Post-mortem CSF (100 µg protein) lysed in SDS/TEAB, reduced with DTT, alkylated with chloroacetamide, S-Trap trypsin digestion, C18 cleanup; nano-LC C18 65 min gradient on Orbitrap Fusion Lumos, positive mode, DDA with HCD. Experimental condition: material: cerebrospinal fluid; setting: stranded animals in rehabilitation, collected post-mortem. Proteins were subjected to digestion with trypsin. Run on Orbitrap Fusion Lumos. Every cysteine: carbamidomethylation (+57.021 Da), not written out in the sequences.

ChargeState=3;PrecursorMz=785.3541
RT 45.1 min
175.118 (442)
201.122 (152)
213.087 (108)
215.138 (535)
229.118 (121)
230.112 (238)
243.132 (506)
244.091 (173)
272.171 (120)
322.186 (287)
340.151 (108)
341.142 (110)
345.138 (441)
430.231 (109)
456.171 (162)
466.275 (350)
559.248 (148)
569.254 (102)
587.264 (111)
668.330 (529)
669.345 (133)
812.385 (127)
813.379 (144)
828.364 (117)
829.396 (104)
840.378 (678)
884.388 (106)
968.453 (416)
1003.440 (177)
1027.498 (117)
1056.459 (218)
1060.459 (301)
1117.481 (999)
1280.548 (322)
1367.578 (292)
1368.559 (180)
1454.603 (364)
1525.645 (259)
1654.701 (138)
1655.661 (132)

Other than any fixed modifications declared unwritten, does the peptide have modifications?
No, none.

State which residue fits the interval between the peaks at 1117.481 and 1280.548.
The gap comes to 163.067. The residue that fits is tyrosine (Y), residue mass 163.063.

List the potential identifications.
IETQDIEASSYGGYGDSDYKR
Confidence: 99%
Other possibilities: none

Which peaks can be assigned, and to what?
y1 = 175.118 | y3 = 466.275 | y5 = 668.330 | y7 = 840.378 | y8 = 1003.440 | y9 = 1060.459 | y10 = 1117.481 | y10^2 = 559.248 | y11 = 1280.548 | y12 = 1367.578 | y13 = 1454.603 | y14 = 1525.645 | y15 = 1654.701 | y16^2 = 884.388 | y19^2 = 1056.459 | b2 = 243.132 | b5 = 587.264 | b7 = 829.396 | b5-H2O = 569.254 | a2 = 215.138 | int DI-CO = 201.122 | int DI = 229.118 | int TQ = 230.112 | int QD = 244.091 | int TQD = 345.138

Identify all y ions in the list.
y1, y3, y5, y7, y8, y9, y10, y11, y12, y13, y14, y15, y16 and y19.

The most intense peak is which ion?
The ion y10 gives the peak at m/z 1117.481; it corresponds to the last 10 residues (GGYGDSDYKR), charge 1+.

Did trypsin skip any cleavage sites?
1, C-terminal to K20.